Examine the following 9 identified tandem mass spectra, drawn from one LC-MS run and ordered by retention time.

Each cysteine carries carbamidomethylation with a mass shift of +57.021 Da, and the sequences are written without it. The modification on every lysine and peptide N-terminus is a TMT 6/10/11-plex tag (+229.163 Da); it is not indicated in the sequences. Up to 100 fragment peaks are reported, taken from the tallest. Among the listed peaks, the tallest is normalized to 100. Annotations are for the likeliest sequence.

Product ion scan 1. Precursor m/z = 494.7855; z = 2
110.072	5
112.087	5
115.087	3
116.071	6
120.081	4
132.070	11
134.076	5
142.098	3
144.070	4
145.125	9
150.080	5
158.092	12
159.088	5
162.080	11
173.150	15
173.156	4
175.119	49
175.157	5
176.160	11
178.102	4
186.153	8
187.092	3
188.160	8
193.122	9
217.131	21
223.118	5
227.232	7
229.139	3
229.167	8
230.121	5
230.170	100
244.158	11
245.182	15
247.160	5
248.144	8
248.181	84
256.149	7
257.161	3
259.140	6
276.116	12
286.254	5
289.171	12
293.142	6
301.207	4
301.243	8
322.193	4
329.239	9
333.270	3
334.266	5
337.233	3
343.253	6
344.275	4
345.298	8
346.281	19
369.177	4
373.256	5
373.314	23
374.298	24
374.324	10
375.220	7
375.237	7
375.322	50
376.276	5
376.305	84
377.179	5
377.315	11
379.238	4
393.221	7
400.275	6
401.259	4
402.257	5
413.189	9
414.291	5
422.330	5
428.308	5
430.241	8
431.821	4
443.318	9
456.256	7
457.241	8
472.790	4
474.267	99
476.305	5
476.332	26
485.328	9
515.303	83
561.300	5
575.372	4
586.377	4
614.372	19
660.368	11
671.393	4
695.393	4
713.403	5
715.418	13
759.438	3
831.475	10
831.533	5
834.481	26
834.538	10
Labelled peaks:
112.087 → immonium R-NH3
158.092 → y1-NH3
175.119 → y1
230.170 → intact tag
259.140 → y2-NH3
343.253 → b1
400.275 → b2
456.256 → y4-H2O
457.241 → y4-NH3
474.267 → y4
515.303 → b3
695.393 → b5-H2O
713.403 → b5
Candidates: {"LGDPTTR": "confident, 99%"}
Modifications: only the fixed ones | Precursor error: +1.3 ppm

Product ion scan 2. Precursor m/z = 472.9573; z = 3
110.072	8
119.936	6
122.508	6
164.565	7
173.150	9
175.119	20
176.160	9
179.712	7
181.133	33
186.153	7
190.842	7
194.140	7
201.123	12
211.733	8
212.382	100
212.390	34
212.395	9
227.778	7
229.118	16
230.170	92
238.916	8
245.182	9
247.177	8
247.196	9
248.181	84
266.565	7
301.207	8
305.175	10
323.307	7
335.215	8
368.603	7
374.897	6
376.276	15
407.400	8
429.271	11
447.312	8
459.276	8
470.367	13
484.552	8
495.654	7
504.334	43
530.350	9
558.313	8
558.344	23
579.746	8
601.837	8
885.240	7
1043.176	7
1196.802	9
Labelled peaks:
230.170 → intact tag
301.207 → b1
376.276 → y1
447.312 → y2
459.276 → b3
504.334 → y3
530.350 → a4
558.344 → b4
Candidates: {"ATGVINQGAK": "probable, 90%"}
Modifications: only the fixed ones | Precursor error: -0.1 ppm

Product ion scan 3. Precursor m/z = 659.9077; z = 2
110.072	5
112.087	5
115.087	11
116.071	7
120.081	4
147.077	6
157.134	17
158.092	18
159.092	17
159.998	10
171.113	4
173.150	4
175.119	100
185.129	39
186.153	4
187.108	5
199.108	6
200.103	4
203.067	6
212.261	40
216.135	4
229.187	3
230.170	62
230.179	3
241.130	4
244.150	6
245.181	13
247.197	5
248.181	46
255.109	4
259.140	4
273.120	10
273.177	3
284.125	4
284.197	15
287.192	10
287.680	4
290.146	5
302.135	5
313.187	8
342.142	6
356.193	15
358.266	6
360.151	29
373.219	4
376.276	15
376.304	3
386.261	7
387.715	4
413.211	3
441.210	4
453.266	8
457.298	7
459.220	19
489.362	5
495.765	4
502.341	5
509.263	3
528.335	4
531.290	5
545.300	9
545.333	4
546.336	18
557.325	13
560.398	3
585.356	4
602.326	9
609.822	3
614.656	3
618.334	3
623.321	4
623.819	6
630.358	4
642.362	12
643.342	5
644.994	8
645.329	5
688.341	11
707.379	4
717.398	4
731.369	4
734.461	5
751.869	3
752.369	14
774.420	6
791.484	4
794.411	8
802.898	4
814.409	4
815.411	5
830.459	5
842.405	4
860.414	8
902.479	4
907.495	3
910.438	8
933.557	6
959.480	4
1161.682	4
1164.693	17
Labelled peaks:
230.170 → intact tag
287.192 → b1
358.266 → a2
376.276 → y1
386.261 → b2
457.298 → b3
489.362 → y2
528.335 → b4
585.356 → b5
734.461 → y5
791.484 → y6
830.459 → b8
933.557 → y8
Candidates: {"GVAAGSGTLK": "probable, 90%"}
Modifications: only the fixed ones | Precursor error: -1.0 ppm
Likely also present: STRPCWVEEAGTPTR (3+), giving y1 175.119, y3 373.219, y5 531.290, y6 602.326, y7 731.369, y8 860.414, y9 959.480

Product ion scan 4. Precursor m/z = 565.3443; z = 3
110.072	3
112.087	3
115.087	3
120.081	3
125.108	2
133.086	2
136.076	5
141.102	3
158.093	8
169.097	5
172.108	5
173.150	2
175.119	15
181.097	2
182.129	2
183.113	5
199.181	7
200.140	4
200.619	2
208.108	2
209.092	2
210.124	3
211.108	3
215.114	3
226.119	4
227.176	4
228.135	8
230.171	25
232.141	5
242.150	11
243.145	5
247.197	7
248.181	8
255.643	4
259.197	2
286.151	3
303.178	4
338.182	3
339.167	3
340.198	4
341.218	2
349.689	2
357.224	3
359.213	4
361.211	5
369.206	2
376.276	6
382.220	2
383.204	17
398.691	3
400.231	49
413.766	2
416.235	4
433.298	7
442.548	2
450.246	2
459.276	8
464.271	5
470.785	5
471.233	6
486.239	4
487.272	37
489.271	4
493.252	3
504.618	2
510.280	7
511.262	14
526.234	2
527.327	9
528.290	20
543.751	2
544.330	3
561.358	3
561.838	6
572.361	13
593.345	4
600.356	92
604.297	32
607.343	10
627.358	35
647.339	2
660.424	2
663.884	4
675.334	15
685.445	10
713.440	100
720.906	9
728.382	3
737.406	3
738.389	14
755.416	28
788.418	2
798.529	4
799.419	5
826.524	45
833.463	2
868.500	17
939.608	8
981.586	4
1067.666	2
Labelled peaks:
112.087 → immonium R-NH3
141.102 → int. PA-CO
158.093 → y1-NH3
169.097 → int. PA
175.119 → y1
199.181 → int. LL-CO
200.140 → int. QV-CO
200.619 → y4²⁺
215.114 → y2-NH3
226.119 → int. QP
227.176 → int. LL
228.135 → int. QV
230.171 → intact tag
232.141 → y2
242.150 → int. LQ
286.151 → y3-NH3
303.178 → y3
341.218 → int. LQV
359.213 → b1
382.220 → y4-H2O
383.204 → y4-NH3
400.231 → y4
416.235 → b2
459.276 → a3
487.272 → b3
511.262 → y5-NH3
528.290 → y5
572.361 → a4
600.356 → b4
627.358 → y6
685.445 → a5
713.440 → b5
738.389 → y7-NH3
755.416 → y7
798.529 → a6
826.524 → b6
868.500 → y8
939.608 → b7
981.586 → y9
1067.666 → b8
Candidates: {"EGALLLLQVQPAGR": "confident, 99%"}
Modifications: only the fixed ones | Precursor error: +1.3 ppm

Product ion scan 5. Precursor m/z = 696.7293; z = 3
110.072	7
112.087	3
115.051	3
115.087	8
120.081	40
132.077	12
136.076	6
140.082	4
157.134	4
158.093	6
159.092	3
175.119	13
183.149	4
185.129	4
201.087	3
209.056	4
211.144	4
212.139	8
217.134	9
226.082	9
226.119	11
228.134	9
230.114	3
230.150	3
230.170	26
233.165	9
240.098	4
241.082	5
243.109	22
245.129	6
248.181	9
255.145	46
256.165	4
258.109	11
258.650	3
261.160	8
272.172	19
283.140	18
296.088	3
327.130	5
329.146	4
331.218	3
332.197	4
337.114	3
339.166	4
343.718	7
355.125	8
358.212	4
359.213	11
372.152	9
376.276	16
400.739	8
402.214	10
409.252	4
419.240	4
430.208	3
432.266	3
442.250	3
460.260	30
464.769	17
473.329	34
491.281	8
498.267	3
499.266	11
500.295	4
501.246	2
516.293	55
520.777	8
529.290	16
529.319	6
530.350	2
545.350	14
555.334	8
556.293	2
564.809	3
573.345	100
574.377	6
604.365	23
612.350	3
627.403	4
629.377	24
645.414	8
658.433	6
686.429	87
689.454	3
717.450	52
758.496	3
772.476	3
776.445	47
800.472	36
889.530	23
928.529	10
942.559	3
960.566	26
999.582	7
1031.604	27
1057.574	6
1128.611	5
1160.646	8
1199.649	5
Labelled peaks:
112.087 → immonium R-NH3
120.081 → immonium F
157.134 → int. AL-CO
158.093 → y1-NH3
175.119 → y1
183.149 → int. LP-CO
185.129 → int. AL
201.087 → int. EA
211.144 → int. LP
217.134 → int. PF-CO
228.134 → int. IN
230.114 → int. QE-CO
230.170 → intact tag
233.165 → int. LF-CO
240.098 → int. QE-H2O
243.109 → int. NQ
245.129 → int. PF
255.145 → y2-NH3
256.165 → int. AAL
258.109 → int. QE
258.650 → y4²⁺
261.160 → int. LF
272.172 → y2
329.146 → int. QEA
331.218 → a1
332.197 → int. ALF
358.212 → int. FLP
359.213 → b1
372.152 → int. NQE
402.214 → y3-NH3
419.240 → y3
432.266 → a2
442.250 → b2-H2O
460.260 → b2
499.266 → y4-NH3
516.293 → y4
545.350 → a3
555.334 → b3-H2O
573.345 → b3
612.350 → y5-NH3
629.377 → y5
658.433 → a4
686.429 → b4
772.476 → a5
776.445 → y6
800.472 → b5
889.530 → y7
928.529 → b6
960.566 → y8
1031.604 → y9
1057.574 → b7
1128.611 → b8
1160.646 → y10
1199.649 → b9
Candidates: {"ETLINQEAALFLPFPR": "confident, 99%"}
Modifications: only the fixed ones | Precursor error: +2.0 ppm

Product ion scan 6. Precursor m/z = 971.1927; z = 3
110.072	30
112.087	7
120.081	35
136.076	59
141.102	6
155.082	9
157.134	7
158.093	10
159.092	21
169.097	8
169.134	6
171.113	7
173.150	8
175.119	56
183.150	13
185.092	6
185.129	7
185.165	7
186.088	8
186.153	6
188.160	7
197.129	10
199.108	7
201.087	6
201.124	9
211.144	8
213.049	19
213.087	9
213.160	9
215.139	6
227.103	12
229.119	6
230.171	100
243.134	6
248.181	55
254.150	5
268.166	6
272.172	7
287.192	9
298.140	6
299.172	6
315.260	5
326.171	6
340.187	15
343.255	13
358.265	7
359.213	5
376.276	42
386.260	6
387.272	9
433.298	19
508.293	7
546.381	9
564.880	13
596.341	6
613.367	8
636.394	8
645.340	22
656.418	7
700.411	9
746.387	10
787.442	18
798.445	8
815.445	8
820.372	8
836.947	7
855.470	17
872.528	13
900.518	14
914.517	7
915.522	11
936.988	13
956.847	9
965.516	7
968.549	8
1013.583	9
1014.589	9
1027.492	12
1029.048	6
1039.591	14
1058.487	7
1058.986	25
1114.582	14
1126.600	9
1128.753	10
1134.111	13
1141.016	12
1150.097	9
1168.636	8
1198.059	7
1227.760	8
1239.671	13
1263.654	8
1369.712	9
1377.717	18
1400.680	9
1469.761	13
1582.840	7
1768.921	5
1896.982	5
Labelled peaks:
112.087 → immonium R-NH3
158.093 → y1-NH3
159.092 → immonium W
175.119 → y1
230.171 → intact tag
287.192 → b1
298.140 → int. APE
340.187 → int. PEL
358.265 → a2
386.260 → b2
387.272 → y3
508.293 → b8²⁺
596.341 → y5-NH3
613.367 → y5
645.340 → b5
746.387 → b6
798.445 → y7
836.947 → b13²⁺
855.470 → y8
936.988 → b15²⁺
965.516 → prec-NH3³⁺
968.549 → y9
1029.048 → b17²⁺
1039.591 → y10
1114.582 → b19²⁺
1126.600 → b9-NH3
1134.111 → y20²⁺
1150.097 → b20²⁺
1168.636 → y11
1239.671 → y12
1263.654 → y23²⁺
1469.761 → y14
1582.840 → y15
1768.921 → y16
1896.982 → y17
Candidates: {"GVGSDTIRQWLTEAEALGNAPELVR": "confident, 99%"}
Modifications: only the fixed ones | Precursor error: +5.5 ppm

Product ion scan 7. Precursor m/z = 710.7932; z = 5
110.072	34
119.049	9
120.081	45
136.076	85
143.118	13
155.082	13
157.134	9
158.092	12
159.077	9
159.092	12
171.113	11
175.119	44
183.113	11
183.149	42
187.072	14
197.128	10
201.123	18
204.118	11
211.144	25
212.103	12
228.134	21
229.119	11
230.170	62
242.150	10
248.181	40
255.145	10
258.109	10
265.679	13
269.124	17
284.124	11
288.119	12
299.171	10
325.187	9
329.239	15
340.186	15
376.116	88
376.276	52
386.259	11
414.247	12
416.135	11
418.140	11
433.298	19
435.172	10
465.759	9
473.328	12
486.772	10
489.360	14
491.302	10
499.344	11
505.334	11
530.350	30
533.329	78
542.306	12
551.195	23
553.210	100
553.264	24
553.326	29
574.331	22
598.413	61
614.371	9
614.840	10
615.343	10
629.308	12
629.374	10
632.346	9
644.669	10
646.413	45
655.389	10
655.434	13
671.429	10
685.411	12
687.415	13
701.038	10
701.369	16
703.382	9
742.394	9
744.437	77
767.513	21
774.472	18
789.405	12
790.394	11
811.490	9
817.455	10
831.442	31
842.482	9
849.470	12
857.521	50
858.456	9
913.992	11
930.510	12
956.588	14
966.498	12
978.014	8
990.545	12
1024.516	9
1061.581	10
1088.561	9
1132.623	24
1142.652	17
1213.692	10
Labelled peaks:
120.081 → immonium F
158.092 → y1-NH3
175.119 → y1
212.103 → int. GGP
230.170 → intact tag
258.109 → int. DAA
269.124 → int. NPG
288.119 → int. TDA
299.171 → int. AIN
325.187 → int. INP
329.239 → b1
386.259 → b2
505.334 → a3
533.329 → b3
574.331 → y5
646.413 → b4
687.415 → y6
744.437 → y7
774.472 → b5
857.521 → y8
956.588 → y9
990.545 → b7
1061.581 → b8
1132.623 → b9
1142.652 → y11
1213.692 → y12
Candidates: {"VGFIQTDAAINPGNSGGPLLNAAGEVIGINTAIR": "probable, 90%"}
Modifications: only the fixed ones | Precursor error: +4.0 ppm

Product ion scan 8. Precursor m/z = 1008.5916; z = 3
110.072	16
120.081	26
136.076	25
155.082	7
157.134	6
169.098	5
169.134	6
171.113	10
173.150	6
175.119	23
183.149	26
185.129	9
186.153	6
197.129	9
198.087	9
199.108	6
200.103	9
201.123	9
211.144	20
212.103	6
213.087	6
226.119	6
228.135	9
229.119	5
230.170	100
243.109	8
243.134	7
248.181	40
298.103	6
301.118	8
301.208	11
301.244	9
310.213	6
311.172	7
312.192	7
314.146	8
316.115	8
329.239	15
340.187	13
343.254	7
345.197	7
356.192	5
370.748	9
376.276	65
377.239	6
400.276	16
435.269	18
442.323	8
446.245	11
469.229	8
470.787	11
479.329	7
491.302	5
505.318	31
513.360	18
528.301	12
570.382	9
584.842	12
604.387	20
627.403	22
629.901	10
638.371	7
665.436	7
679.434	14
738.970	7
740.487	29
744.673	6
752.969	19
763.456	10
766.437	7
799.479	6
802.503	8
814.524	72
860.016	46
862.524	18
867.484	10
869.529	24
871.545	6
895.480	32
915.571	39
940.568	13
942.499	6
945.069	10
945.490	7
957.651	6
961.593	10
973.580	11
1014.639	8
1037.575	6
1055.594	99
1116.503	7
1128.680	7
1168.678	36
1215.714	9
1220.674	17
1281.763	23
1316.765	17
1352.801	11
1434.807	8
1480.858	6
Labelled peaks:
228.135 → int. LGG
230.170 → intact tag
298.103 → int. EAD-H2O
301.208 → b1
310.213 → int. PLV
312.192 → int. TPL
314.146 → int. AQN
316.115 → int. EAD
356.192 → int. QNI
376.276 → y1
400.276 → b2
505.318 → y2
513.360 → b3
570.382 → b4
604.387 → y3
627.403 → b5
740.487 → b6
814.524 → y5
869.529 → b7
915.571 → y6
940.568 → b8
1014.639 → y7
1037.575 → b9-H2O
1055.594 → b9
1128.680 → y8
1168.678 → b10
1215.714 → y9
1281.763 → b11
1316.765 → y10
1352.801 → b12
1480.858 → b13
Candidates: {"AVLGGLEADILAQNITSNVTPLVEK": "confident, 99%"}
Modifications: only the fixed ones | Precursor error: +6.9 ppm

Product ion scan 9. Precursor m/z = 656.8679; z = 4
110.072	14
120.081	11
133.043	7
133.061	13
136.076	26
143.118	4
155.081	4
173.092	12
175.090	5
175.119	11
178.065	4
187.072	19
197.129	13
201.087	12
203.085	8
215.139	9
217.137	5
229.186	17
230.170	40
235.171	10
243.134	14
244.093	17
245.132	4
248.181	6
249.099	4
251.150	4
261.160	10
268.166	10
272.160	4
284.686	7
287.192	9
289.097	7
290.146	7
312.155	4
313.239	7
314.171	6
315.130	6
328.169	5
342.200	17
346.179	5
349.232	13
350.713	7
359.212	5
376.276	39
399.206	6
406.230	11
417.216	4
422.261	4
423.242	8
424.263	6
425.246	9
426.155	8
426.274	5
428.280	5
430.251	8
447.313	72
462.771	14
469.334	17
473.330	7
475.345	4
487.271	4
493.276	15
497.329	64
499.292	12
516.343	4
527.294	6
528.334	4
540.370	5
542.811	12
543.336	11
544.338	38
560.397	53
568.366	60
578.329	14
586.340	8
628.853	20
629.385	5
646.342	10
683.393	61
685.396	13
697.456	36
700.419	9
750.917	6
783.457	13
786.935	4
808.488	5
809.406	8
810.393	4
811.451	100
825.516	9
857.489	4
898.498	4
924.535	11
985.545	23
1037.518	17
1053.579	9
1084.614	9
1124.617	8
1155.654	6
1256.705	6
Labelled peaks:
110.072 → immonium H
133.043 → immonium C(cam)
155.081 → int. TA-H2O
173.092 → int. TA
175.090 → int. AM-CO
187.072 → int. AD
197.129 → int. LT-H2O
201.087 → int. EA
203.085 → int. AM
215.139 → int. LT
217.137 → int. ML-CO
230.170 → intact tag
243.134 → int. LE
244.093 → int. DQ
245.132 → int. ML
251.150 → int. HL
272.160 → int. TAV
287.192 → b1
289.097 → int. CQ
314.171 → int. LEA
315.130 → int. ADQ
328.169 → int. MLT-H2O
346.179 → int. MLT
349.232 → y4²⁺
376.276 → y1
417.216 → int. AMLT
426.155 → int. CQH
447.313 → y2
469.334 → a3
493.276 → y6²⁺
497.329 → b3
540.370 → a4
542.811 → y7²⁺
560.397 → y3
568.366 → b4
578.329 → y8²⁺
628.853 → y9²⁺
683.393 → b5
685.396 → y10²⁺
697.456 → y4
750.917 → y11²⁺
783.457 → a6
808.488 → y5-NH3
811.451 → b6
825.516 → y5
898.498 → y14-H2O²⁺
924.535 → b7
985.545 → y6
1053.579 → b8
1084.614 → y7
1124.617 → b9
1155.654 → y8
1256.705 → y9
Candidates: {"GPIADQLEAMLTAVCQHLAK": "confident, 99%"}
Modifications: only the fixed ones | Precursor error: +7.4 ppm

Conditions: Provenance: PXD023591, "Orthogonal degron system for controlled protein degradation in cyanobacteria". This one is from Synechococcus elongatus PCC 7942 = FACHB-805. The sample: strain: PCC 7942; method: TMT labelling, nanoLC-MS/MS Q Exactive HF-X, HCD DDA; mixed conditions: uninduced, 2 h induced, 4 h induced degron system (3 replicates each). Cleaved with trypsin.